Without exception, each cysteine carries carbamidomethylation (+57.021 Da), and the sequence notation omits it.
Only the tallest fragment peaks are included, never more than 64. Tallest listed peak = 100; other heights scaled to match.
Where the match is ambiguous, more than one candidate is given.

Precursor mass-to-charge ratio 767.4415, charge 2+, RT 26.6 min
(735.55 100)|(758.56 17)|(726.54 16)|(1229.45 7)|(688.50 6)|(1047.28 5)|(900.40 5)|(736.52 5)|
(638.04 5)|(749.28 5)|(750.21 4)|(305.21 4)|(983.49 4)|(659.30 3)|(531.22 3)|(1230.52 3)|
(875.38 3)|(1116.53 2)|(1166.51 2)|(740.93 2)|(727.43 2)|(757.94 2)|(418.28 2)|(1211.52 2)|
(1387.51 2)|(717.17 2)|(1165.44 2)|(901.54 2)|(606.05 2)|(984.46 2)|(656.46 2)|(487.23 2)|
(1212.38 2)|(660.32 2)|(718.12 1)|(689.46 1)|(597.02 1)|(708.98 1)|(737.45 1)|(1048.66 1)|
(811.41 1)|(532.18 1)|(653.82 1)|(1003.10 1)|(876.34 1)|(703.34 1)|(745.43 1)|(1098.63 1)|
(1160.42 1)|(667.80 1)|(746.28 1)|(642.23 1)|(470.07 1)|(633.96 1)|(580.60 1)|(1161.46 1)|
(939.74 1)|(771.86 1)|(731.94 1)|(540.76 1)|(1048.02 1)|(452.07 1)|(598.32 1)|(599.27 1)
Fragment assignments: y3 305.21, y4 418.28, y5 531.22, y6 659.30, y8 900.40, y11^2+ 638.04, y12^2+ 688.50, b8 875.38, b10 1116.53, b11 1229.45, b13 1387.51, b11-18 1211.52, prec-18^2+ 758.56, y5 isotope 532.18, y6 isotope 660.32, b8 isotope 876.34, y8 isotope 901.54, b11-18 isotope 1212.38, b11 isotope 1230.52
Call: GTTNLM[Oxidation]KIQLIGTK
Match confidence: confident, 99%
Could also be: none
Monoisotopic mass: 1532.8596 Da | Precursor mass error: +5.8 ppm | Precursor neutral mass: 1532.868 Da | Residues whose order the peaks leave open: G1-T2, N4-M6, K7-I8, G12-T13

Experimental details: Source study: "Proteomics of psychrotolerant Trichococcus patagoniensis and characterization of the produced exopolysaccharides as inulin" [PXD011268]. Material from Trichococcus patagoniensis was analysed. Recorded for this sample: strain: DSM 18806T; material: cells; treatment: growth at 0 °C; extract: French press lysate, in-gel tryptic digest; fraction: gel slice b. The proteins underwent trypsin digestion. How were the spectra acquired? On LTQ Orbitrap, using CID. Fragment tolerance: 0.5 m/z.